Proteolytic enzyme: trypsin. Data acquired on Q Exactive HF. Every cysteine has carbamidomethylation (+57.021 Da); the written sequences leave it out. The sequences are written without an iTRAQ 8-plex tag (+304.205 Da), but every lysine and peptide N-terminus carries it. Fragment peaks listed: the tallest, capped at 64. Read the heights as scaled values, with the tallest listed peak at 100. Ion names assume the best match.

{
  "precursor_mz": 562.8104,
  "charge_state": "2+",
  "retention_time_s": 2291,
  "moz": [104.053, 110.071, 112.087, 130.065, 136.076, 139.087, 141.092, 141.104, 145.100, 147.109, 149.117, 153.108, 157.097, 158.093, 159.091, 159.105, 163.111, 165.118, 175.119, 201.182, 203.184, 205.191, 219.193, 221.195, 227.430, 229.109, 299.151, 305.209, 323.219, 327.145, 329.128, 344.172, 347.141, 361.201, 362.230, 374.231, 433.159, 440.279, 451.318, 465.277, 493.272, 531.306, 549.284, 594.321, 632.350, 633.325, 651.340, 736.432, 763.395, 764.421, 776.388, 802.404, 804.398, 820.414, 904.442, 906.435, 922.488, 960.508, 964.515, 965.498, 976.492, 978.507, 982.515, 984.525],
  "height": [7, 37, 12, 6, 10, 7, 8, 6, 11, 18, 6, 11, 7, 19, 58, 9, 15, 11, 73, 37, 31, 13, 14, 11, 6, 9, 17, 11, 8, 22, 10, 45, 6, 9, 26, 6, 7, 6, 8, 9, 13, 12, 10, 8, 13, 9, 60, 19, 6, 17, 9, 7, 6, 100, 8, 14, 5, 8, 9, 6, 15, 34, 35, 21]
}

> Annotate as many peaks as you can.
* 104.053 = M immonium
* 112.087 = R-17 immonium
* 158.093 = y1-17
* 159.091 = W immonium
* 175.119 = y1
* 344.172 = y2-17
* 361.201 = y2
* 362.230 = b1
* 465.277 = a2
* 493.272 = b2
* 531.306 = y4
* 594.321 = b3
* 632.350 = y5
* 633.325 = b4-18
* 651.340 = b4
* 736.432 = a5
* 763.395 = y6
* 764.421 = b5

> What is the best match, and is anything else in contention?
GMTGIWR
Match probability: 0.99

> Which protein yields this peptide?
Chloride intracellular channel protein (CLIC4, A0A452E998), residues 213 to 219.

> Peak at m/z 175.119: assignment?
That's y1 at m/z 175.119, in other words the last residue (R), charge 1+.

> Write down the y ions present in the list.
y1, y2, y4, y5 and y6.